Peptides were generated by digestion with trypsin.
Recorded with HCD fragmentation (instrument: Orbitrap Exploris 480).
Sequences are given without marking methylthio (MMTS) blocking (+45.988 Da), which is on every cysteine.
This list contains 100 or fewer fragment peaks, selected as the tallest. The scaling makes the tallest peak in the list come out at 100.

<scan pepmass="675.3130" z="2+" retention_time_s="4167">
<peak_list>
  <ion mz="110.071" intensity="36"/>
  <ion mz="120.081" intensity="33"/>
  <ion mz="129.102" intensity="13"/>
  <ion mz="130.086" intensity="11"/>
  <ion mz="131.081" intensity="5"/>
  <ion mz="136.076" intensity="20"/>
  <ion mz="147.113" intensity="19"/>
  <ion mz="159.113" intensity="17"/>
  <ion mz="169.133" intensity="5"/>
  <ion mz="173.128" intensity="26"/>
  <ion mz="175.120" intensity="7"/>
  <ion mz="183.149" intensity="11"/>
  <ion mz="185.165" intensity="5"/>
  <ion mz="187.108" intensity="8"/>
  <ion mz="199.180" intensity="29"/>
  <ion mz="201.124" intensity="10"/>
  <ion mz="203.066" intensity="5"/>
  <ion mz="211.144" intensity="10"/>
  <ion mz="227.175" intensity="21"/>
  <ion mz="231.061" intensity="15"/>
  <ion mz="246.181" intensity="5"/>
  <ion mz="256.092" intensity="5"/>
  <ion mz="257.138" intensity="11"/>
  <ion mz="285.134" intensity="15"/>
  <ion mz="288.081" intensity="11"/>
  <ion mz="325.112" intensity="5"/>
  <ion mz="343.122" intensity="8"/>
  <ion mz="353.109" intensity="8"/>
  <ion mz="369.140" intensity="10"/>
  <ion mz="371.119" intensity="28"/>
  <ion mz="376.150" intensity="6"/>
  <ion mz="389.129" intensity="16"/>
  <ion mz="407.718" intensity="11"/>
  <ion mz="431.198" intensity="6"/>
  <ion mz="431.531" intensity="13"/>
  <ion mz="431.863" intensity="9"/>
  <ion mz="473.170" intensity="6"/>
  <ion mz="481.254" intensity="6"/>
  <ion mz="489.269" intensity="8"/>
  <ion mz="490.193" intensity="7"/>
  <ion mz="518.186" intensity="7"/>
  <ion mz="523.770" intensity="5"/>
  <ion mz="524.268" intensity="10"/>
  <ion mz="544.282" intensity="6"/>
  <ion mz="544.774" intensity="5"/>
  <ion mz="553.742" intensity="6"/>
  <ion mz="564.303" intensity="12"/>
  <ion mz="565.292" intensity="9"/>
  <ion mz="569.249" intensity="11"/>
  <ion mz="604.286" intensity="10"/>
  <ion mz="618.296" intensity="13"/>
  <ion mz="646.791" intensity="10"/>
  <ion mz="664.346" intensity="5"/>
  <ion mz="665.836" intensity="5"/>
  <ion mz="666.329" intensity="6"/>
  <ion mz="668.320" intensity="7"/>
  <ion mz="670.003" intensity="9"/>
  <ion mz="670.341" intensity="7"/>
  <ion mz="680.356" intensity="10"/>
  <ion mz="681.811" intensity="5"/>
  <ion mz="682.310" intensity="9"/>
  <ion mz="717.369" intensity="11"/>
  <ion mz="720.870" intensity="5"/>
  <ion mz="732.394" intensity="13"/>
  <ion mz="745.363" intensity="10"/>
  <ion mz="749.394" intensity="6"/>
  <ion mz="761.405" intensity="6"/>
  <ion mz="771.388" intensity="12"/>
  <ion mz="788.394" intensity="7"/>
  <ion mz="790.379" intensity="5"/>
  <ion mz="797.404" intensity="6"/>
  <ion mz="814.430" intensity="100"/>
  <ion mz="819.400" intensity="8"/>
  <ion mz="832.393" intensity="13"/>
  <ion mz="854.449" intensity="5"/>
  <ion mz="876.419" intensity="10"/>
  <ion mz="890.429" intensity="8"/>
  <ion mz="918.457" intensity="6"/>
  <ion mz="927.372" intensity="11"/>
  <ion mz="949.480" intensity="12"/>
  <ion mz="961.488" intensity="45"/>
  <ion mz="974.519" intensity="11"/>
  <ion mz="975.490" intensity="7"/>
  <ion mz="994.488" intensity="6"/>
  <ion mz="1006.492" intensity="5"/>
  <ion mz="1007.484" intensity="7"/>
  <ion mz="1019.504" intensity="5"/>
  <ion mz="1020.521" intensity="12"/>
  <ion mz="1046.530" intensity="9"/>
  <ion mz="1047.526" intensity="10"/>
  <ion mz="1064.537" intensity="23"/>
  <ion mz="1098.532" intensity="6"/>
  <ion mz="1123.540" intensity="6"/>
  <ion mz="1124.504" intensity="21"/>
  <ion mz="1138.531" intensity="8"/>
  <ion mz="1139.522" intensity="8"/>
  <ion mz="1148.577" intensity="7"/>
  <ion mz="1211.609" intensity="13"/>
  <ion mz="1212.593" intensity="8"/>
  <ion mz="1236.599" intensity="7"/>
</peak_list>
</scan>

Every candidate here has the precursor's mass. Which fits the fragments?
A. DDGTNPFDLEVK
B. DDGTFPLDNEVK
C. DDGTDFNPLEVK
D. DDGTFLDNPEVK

B, peptide DDGTFPLDNEVK. Matching the b and y ions to the spectrum gives 7 for A, 12 for B, 7 for C and 9 for D.

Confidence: 99%
Fragment matches:
ion	m/z
y1	147.11
y2	246.18
y4	489.27
y5	604.29
y6	717.37
y7	814.43
y7++	407.72
y8	961.49
y8++	481.25
b2	231.06
b3	288.08
b4	389.13
y1-H2O	129.10
y1-NH3	130.09
y7-NH3	797.40
b4-H2O	371.12
b5-H2O	518.19
a2	203.07
internal PLDNEV	668.32
immonium F	120.08